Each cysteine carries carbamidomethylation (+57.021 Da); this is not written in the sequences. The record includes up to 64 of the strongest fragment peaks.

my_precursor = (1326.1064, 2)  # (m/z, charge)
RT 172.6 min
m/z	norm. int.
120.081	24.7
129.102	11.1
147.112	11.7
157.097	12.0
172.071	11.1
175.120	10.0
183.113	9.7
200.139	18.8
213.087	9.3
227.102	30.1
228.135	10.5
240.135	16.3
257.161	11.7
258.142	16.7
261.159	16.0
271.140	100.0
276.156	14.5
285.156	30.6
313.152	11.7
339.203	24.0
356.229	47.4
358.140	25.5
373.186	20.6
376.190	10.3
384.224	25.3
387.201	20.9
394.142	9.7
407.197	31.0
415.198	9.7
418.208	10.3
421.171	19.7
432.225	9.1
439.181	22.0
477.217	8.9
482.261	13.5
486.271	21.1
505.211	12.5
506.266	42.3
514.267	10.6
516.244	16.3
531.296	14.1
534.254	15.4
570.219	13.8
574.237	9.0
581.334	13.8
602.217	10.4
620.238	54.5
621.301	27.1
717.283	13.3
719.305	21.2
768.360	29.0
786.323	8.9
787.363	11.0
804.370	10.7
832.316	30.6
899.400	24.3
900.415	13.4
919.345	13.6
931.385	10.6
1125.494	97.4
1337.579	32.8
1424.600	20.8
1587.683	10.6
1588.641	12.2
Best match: VGNIFSADLFYSPDPEMFDVMEK [secure]
Elemental formula: C121H175N25O38S2
Error: +0.4 ppm
Intensity explained: 67%
Bond coverage: 14 of 22
From protein: Purine nucleoside phosphorylase DeoD-type (deoD, B4EWA1)
Residues: 151-173
Taxon: Proteus mirabilis
Residues the ladder does not order: V1-G2, S6-F10, P13-D14, P15-E16, F18-D19
Assignments: 271.140 b3 | 1125.494 y9 | 620.238 int(PEMFD) | 356.229 a4 | 506.266 y4 | 1337.579 y11 | 407.197 y3 | 285.156 int(GNI) | 227.102 int(PE) | 768.360 y6 | 384.224 b4 | 120.081 imm F | 899.400 y7 | 439.181 int(PDPE) | 719.305 int(PEMFDV) | 1424.600 y12 | 421.171 int(FSAD) | 200.139 int(NI-CO) | 258.142 y2-H2O | 261.159 int(IF) | 276.156 y2 | 531.296 b5 | 505.211 int(PEMF) | 157.097 b2 | 147.112 y1 | 129.102 a2 | 172.071 int(GN) | 787.363 b8-NH3 | 1587.683 y13 | 514.267 b5-NH3 | 228.135 int(NI) | 376.190 int(DLF) | 394.142 int(MFD) | 213.087 int(PD) | 432.225 int(GNIF)

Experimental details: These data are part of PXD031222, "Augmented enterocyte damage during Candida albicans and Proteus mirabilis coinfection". Species in the dataset: Candida albicans and Proteus mirabilis HI4320. Sample conditions: strain: HI4320; medium: KBM cell culture medium; treatment: none (unconditioned medium); time: 5 h. Proteins were cut into peptides with trypsin. Data acquired on Q Exactive HF.